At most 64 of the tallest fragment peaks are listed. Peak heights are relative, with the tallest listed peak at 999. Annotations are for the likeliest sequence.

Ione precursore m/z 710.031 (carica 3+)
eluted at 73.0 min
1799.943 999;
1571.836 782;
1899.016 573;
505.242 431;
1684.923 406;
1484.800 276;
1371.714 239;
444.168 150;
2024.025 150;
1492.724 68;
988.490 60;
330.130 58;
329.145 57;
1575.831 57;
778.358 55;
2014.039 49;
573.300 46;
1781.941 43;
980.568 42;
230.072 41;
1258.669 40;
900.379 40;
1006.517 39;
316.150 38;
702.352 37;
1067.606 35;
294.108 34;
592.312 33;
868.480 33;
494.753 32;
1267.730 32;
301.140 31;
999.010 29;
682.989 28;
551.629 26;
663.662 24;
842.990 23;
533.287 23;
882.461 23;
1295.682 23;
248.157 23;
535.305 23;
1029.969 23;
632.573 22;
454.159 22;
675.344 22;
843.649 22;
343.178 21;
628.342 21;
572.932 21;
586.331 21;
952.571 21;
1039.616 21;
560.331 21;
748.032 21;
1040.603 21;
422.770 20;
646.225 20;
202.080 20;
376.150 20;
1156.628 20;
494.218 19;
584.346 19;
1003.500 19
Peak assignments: 202.08 a2; 248.16 y2; 316.15 int DIS; 329.15 b3; 330.13 int DVD; 444.17 b4; 494.75 y8^2; 505.24 y4; 778.36 y6; 988.49 y8; 999.01 y17-NH3^2; 1371.71 y11; 1484.80 y12; 1571.84 y13; 1684.92 y14; 1781.94 y15-H2O; 1799.94 y15; 1899.02 y16; 2014.04 y17
What it could be:
1. NDVDISINIRPIC[Carbamidomethyl]IPC[Carbamidomethyl]TK - firm, 99%
Mods: carbamidomethylation on C13 and carbamidomethylation on C16; Chemical formula: C90H154N26O29S2; Calculated mass: 2127.0816 Da; Explained intensity: 76%; Neutral mass: 2127.071 Da; Stretches of unproven order: N8-R10, P11-I12, C13-I14, P15-C16, T17-K18

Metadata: Digestion was done with trypsin. MS instrument: timsTOF Pro.